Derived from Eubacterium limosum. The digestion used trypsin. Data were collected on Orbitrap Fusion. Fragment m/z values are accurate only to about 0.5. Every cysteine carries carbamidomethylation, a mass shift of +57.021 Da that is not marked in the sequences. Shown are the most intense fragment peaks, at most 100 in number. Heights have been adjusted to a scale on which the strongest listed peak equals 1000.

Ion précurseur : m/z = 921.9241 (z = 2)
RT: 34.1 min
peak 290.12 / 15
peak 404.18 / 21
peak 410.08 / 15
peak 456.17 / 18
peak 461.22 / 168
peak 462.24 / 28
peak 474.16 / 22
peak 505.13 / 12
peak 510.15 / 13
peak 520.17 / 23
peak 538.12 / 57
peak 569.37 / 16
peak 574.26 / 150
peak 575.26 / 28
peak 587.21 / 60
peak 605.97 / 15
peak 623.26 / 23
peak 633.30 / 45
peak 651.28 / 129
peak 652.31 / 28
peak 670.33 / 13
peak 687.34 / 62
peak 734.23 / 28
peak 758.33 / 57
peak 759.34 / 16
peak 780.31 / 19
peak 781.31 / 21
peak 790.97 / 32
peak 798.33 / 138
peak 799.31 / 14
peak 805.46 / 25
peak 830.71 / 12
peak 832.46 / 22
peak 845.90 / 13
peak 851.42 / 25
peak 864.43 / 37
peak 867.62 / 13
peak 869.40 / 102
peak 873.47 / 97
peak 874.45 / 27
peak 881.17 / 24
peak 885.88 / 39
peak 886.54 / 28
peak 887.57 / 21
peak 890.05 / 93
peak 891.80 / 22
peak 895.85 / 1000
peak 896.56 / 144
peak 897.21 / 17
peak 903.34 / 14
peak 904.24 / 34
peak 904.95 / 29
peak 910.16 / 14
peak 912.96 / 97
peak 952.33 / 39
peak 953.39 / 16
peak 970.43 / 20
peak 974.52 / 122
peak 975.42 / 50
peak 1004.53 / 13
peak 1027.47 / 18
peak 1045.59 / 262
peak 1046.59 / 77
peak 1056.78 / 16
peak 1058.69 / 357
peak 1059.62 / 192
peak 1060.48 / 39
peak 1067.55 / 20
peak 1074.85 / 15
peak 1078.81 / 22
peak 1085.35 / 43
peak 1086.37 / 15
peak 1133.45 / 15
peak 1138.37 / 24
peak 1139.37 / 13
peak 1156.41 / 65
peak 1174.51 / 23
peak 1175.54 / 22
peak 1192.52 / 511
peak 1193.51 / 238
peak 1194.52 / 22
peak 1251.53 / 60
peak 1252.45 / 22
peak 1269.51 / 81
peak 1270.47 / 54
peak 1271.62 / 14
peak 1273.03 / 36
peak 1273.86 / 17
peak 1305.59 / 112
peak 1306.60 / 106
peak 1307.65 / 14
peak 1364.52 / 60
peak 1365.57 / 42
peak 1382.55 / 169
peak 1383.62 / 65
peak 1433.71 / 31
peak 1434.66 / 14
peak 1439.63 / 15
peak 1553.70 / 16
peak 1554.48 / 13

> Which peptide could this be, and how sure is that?
DM[+15.9949]M[+15.9949]GAIFATDALLGNDR (secure)

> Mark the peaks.
1192.52 -> y(11); 1045.59 -> y(10); 1193.51 -> y(11) isotope; 1382.55 -> b(13); 461.22 -> y(4); 574.26 -> y(5); 798.33 -> b(7); 651.28 -> b(6); 974.52 -> y(9); 1305.59 -> y(12); 1306.60 -> y(12) isotope; 869.40 -> b(8); 873.47 -> y(8); 912.96 -> p-H2O 2+; 1269.51 -> b(12); 1046.59 -> y(10) isotope; 1156.41 -> b(11); 1383.62 -> b(13) isotope; 687.34 -> y(6); 1251.53 -> b(12)-H2O; 1364.52 -> b(13)-H2O; 538.12 -> b(5); 758.33 -> y(7); 1270.47 -> b(12) isotope; 975.42 -> y(9) isotope; 633.30 -> b(6)-H2O; 1085.35 -> b(10); 1365.57 -> b(13)-H2O isotope; 952.33 -> b(9)-H2O; 864.43 -> y(16) 2+; 790.97 -> y(15) 2+; 1433.71 -> y(14); 575.26 -> y(5) isotope; 652.31 -> b(6) isotope; 462.24 -> y(4) isotope; 874.45 -> y(8) isotope; 851.42 -> b(8)-H2O; 1138.37 -> b(11)-H2O; 1174.51 -> y(11)-H2O; 520.17 -> b(5)-H2O; 623.26 -> a(6); 1252.45 -> b(12)-H2O isotope; 404.18 -> y(3); 1067.55 -> b(10)-H2O; 970.43 -> b(9); 1553.70 -> b(15); 759.34 -> y(7) isotope; 953.39 -> b(9)-H2O isotope; 1439.63 -> b(14); 1086.37 -> b(10) isotope; 290.12 -> y(2); 1434.66 -> y(14) isotope; 799.31 -> b(7) isotope; 1139.37 -> b(11)-H2O isotope

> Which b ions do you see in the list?
b5, b6, b7, b8, b9, b10, b11, b12, b13, b14 and b15.

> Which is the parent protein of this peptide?
Methylcorrinoid:tetrahydrofolate methyltransferase (mtqA, P0DX08), residues 235 to 251.

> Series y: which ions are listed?
y2, y3, y4, y5, y6, y7, y8, y9, y10, y11, y12, y14, y15 and y16.